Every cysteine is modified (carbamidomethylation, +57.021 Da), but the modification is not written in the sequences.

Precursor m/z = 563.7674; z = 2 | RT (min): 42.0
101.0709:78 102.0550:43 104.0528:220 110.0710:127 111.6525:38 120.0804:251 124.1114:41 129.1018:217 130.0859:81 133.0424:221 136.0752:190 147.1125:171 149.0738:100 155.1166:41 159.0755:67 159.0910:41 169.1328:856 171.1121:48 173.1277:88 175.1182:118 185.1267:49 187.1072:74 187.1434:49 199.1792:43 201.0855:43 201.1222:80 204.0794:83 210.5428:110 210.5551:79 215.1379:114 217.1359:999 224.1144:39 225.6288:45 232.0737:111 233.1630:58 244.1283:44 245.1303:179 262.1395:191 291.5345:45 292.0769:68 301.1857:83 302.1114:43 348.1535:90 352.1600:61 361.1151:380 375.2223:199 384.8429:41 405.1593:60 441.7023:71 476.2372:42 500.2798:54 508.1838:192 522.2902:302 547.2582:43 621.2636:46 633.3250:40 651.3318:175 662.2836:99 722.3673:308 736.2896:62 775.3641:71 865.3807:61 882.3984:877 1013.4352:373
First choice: IMCAEFLDK [very high]
Modified residues: only the fixed ones | Formula: C49H79N11O15S2 | Precursor mass error: +0.3 ppm | Intensity explained: 64% | Cleavages seen: 8 of 8 | Source protein: Calcium-binding protein 39-like (LOC116294103, A0A6P8HMB5) | Precursor neutral mass: 1125.520 Da | Residues the ladder does not order: none
Fragment ions:
| m/z | ion |
|---|---|
| 147.1125 | y1 |
| 262.1395 | y2 |
| 375.2223 | y3 |
| 522.2902 | y4 |
| 651.3318 | y5 |
| 722.3673 | y6 |
| 882.3984 | y7 |
| 441.7023 | y7 2+ |
| 1013.4352 | y8 |
| 245.1303 | b2 |
| 405.1593 | b3 |
| 129.1018 | y1-H2O |
| 130.0859 | y1-NH3 |
| 244.1283 | y2-H2O |
| 633.3250 | y5-H2O |
| 217.1359 | a2 |
| 201.0855 | int AE |
| 204.0794 | int CA-CO |
| 232.0737 | int CA |
| 292.0769 | int MC |
| 348.1535 | int AEF |
| 361.1151 | int CAE |
| 508.1838 | int CAEF |
| 102.0550 | Imm-E |
| 104.0528 | Imm-M |
| 120.0804 | Imm-F |
| 133.0424 | Imm-C(cam) |

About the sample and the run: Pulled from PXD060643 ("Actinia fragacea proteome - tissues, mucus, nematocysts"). The biological material was derived from Actinia fragacea. enzyme=trypsin. The mass spectrometer was Q Exactive HF.